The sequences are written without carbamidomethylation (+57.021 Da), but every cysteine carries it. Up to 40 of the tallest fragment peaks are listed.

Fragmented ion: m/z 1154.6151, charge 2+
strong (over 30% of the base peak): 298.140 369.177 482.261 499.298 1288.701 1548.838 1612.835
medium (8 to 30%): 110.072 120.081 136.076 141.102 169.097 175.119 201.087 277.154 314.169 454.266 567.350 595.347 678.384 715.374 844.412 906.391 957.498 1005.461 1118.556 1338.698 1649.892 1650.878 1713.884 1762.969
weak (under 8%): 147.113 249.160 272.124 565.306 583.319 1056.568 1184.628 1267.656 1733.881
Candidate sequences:
- PAEALLTPLAM[Oxidation]QVLESEPQVR (confidence 99%)
Molecular formula: C101H170N26O33S; Precursor mass error: +0.5 ppm; Explained intensity: 79%
Interpreted peaks: 141.10 is a2 | 169.10 is b2 | 175.12 is y1 | 201.09 is internal AE | 272.12 is internal AEA | 298.14 is b3 | 314.17 is internal EAL | 369.18 is b4 | 454.27 is a5 | 482.26 is b5 | 499.30 is y4 | 567.35 is a6 | 595.35 is b6 | 678.38 is b7-H2O | 715.37 is y6 | 844.41 is y7 | 957.50 is y8 | 1056.57 is y9 | 1184.63 is y10 | 1267.66 is y11-CH4SO | 1338.70 is y12-CH4SO | 1548.84 is y14-CH4SO | 1612.84 is y14 | 1649.89 is y15-CH4SO | 1713.88 is y15 | 1762.97 is y16-CH4SO

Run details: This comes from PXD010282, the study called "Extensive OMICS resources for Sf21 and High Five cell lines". The study covers Spodoptera frugiperda and Trichoplusia ni. Experimental condition: strain: Sf21; material: cells; extract: tryptic peptides, high pH reversed-phase prefractionated; method: MaxQuant Andromeda peak list, HCD FTMS. Peptides were generated by digestion with trypsin. Note that fragments of known charge are reported as if singly charged.